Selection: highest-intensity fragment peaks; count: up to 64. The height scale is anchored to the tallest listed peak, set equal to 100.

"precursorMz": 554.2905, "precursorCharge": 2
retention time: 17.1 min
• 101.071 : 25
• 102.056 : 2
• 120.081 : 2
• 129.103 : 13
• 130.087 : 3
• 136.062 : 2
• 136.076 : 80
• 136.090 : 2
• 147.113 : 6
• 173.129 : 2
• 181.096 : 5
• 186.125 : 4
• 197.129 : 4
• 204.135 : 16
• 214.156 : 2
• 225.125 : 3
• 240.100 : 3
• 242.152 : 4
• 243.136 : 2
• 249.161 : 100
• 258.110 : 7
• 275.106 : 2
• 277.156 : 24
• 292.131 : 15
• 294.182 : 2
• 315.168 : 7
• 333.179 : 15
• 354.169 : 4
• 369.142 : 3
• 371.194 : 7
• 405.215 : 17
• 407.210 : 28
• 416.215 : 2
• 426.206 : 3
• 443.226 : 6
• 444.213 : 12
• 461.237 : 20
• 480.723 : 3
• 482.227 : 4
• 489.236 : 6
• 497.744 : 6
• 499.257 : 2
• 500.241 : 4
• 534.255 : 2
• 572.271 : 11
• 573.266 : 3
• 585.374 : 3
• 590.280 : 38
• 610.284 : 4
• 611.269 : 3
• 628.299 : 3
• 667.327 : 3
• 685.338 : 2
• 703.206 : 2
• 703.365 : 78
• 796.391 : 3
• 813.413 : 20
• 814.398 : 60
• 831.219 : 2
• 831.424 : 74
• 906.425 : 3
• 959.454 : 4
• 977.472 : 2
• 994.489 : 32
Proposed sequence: LYQLEQEGK, probability 99%
Modifications: none
Molecular formula: C49H78N12O17
Share of listed intensity explained: 91%
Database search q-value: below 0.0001
Species: Nitratidesulfovibrio vulgaris
Order not fixed by the main ion series: none
Annotation:
147.113	y1+ +K
204.135	y2+ +G
333.179	y3+ +E
461.237	y4+ +Q
590.280	y5+ +E
703.365	y6+ +L
831.424	y7+ +Q
416.215	y7++
994.489	y8+ +Y
497.744	y8++
277.156	b2+ +LY
405.215	b3+ +Q
129.103	y1-H2O+
130.087	y1-NH3+
186.125	y2-H2O+
315.168	y3-H2O+
443.226	y4-H2O+
444.213	y4-NH3+
572.271	y5-H2O+
813.413	y7-H2O+
814.398	y7-NH3+
407.210	y7-H2O++
489.236	y8-NH3++
249.161	a2+
214.156	internal QL-CO
225.125	internal LE-H2O
240.100	internal EQ-H2O
242.152	internal QL
243.136	internal LE
258.110	internal EQ
292.131	internal YQ
371.194	internal QLE
499.257	internal QLEQ
500.241	internal LEQE
534.255	internal YQLE
101.071	immonium Q
102.056	immonium E
136.076	immonium Y

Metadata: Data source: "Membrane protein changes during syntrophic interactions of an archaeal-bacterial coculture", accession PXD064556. Organisms in this study: Nitratidesulfovibrio vulgaris str. Hildenborough and Methanococcus maripaludis S2. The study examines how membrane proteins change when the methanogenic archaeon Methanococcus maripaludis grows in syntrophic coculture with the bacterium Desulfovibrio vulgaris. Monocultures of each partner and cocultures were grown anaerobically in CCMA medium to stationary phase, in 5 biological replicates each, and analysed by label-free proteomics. Recorded for this sample: material: whole cells; medium: CCMA medium, anaerobic, 37 °C; time: stationary phase. Digest: trypsin. Measured on Orbitrap Exploris 480 (HCD).